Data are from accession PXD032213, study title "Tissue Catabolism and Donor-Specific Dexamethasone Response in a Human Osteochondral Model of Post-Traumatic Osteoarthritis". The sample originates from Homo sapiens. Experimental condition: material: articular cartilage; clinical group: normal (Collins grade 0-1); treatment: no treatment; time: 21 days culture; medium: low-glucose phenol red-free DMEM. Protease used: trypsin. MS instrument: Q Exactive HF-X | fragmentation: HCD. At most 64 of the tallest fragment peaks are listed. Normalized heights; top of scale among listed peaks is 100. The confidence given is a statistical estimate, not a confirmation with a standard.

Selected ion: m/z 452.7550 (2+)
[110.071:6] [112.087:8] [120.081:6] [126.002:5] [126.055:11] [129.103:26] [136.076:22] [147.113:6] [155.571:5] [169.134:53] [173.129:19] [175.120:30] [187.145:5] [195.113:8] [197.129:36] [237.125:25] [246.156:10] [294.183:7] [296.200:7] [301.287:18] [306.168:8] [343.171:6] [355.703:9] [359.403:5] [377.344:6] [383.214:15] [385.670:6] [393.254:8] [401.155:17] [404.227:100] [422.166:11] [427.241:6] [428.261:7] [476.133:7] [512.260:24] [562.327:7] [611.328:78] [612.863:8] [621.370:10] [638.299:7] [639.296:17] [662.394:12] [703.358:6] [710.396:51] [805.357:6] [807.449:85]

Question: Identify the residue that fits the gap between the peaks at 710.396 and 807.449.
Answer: The gap equals 97.053 and corresponds to proline (P), which has a residue mass of 97.053.

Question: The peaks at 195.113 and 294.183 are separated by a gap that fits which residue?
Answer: Peak-to-peak difference 99.070; matches valine (V), residue mass 99.068.

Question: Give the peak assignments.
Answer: 175.120 y1; 246.156 y2; 383.214 y3; 512.260 y4; 611.328 y5; 306.168 y5(2+); 710.396 y6; 355.703 y6(2+); 807.449 y7; 404.227 y7(2+); 195.113 b2; 294.183 b3; 393.254 b4; 169.134 internal-PV-CO; 197.129 internal-PV; 296.200 internal-PVV; 110.071 H immonium; 112.087 R-NH3 immonium

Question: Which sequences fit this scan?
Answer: PPVVEHAR 99%

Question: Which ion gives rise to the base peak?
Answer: That peak, m/z 404.227, is y7(2+): the last 7 residues (PVVEHAR), charge 2+.

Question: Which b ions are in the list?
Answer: b2, b3 and b4.

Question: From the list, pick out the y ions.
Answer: y1, y2, y3, y4, y5, y6 and y7.